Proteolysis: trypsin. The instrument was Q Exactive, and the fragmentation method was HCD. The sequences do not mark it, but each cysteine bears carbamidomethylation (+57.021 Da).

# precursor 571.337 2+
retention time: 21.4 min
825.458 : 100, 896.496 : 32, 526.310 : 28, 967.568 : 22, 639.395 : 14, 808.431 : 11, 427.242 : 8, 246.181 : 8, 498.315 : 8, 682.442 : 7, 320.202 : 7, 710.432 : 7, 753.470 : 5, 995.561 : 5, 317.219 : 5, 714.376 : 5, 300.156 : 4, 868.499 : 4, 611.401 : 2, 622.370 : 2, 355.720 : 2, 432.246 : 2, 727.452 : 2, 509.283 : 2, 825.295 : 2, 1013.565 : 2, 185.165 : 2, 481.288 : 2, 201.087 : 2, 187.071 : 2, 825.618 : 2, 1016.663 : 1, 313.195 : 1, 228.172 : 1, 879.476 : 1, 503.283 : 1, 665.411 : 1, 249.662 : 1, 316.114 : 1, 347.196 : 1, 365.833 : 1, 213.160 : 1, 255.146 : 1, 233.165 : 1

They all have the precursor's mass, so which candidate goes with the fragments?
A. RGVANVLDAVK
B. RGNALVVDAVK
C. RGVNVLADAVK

Candidate C.

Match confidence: 0.99
Matched peaks: 825.46 b8, 896.50 b9, 526.31 b5, 967.57 a10, 639.40 b6, 808.43 b8-NH3, 427.24 b4, 246.18 y2, 498.32 a5, 320.20 b6 2+, 710.43 b7, 995.56 b10, 317.22 y3, 300.16 internal LAD, 868.50 a9, 611.40 a6, 622.37 b6-NH3, 355.72 b7 2+, 432.25 y4, 509.28 b5-NH3, 185.17 internal VL-CO, 187.07 internal AD, 228.17 y2-H2O, 879.48 b9-NH3, 503.28 y5, 213.16 internal VL, 255.15 b5-NH3 2+